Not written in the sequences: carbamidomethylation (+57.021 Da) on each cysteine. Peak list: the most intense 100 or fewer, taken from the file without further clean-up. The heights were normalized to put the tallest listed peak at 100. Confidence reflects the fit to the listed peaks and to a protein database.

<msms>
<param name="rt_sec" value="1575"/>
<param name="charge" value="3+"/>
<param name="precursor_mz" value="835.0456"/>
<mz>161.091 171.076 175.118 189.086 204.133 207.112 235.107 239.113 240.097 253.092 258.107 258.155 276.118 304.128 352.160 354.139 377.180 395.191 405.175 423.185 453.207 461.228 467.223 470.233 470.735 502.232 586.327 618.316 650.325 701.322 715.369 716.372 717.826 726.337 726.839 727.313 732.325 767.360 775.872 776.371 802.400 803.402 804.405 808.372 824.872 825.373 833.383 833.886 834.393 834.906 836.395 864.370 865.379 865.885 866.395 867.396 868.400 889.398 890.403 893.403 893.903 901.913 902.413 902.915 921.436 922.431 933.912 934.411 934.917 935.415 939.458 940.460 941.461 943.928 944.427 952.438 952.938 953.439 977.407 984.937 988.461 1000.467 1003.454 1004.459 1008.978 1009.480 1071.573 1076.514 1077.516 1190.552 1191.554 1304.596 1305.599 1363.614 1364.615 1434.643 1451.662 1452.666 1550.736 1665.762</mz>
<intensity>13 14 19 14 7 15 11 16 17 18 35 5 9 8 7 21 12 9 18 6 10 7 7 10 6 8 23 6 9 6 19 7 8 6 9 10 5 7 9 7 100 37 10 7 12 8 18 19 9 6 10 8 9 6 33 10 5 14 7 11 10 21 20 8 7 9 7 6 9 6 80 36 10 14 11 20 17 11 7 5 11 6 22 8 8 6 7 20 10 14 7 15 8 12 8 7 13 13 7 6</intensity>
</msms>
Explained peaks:
  802.400 y7-CH4SO
  939.458 y8-CH4SO
  803.402 y7-CH4SO 13C
  940.460 y8-CH4SO 13C
  258.107 b3-H2O
  866.395 y7
  586.327 y5-CH4SO
  1003.454 y8
  901.913 y15-CH4SO++
  354.139 internal THD
  1076.514 y9-CH4SO
  902.413 y15-CH4SO++ 13C
  175.118 y1
  715.369 y6-CH4SO
  833.886 y14-CH4SO++ 13C
  833.383 y14-CH4SO++
  405.175 b4-H2O
  1304.596 y11-CH4SO
  189.086 b2
  889.398 b8
  1190.552 y10-CH4SO
  171.076 b2-H2O
  1451.662 y12-CH4SO
  1452.666 y12-CH4SO 13C
  161.091 a2
  1363.614 b12
  988.461 b9
  867.396 y7 13C
  1077.516 y9-CH4SO 13C
  804.405 y7-CH4SO 13C2
  470.233 y8-CH4SO++
  453.207 internal THDV
  941.461 y8-CH4SO 13C2
  276.118 b3
  395.191 a4
  650.325 y5
  865.379 y14++
  934.917 y15++ 13C2
  834.393 y14-CH4SO++ 13C2
  902.915 y15-CH4SO++ 13C2
  1364.615 b12 13C
  1004.459 y8 13C
  1305.599 y11-CH4SO 13C
  502.232 y8++
  716.372 y6-CH4SO 13C
  352.160 internal HDV
  933.912 y15++
  1191.554 y10-CH4SO 13C
  1550.736 y13-CH4SO
  890.403 b8 13C
  467.223 internal LTHD
  935.415 y15++ 13C3
  470.735 y8-CH4SO++ 13C
  865.885 y14++ 13C
  423.185 b4
  1665.762 y14-CH4SO
  934.411 y15++ 13C
  868.400 y7 13C2
  258.155 y2-CH4SO
Proposed peptide: TSSFLTHDVFNNHHSESQLM[Oxidation]R - 99%
Mods: oxidation on M20
Elemental formula: C106H159N33O36S
Intensity explained: 70%
Bonds covered: 12 of 20
Taxon: Flavobacterium johnsoniae
Neutral mass: 2502.115 Da
Residues whose order the peaks leave open: T1-S2, L5-T6, F10-N12, S15-E16, S17-M20

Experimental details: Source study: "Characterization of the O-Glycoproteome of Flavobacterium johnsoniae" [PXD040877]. Species sampled: Flavobacterium johnsoniae UW101. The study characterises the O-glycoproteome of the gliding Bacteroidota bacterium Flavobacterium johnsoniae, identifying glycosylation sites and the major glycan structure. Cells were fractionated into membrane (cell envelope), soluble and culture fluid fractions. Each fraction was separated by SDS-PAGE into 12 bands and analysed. Experimental condition: strain: UW101; material: soluble fraction; extract: SDS-PAGE gel bands, trypsin digest. The proteins had been digested by trypsin. The spectra were recorded on Orbitrap Fusion Lumos.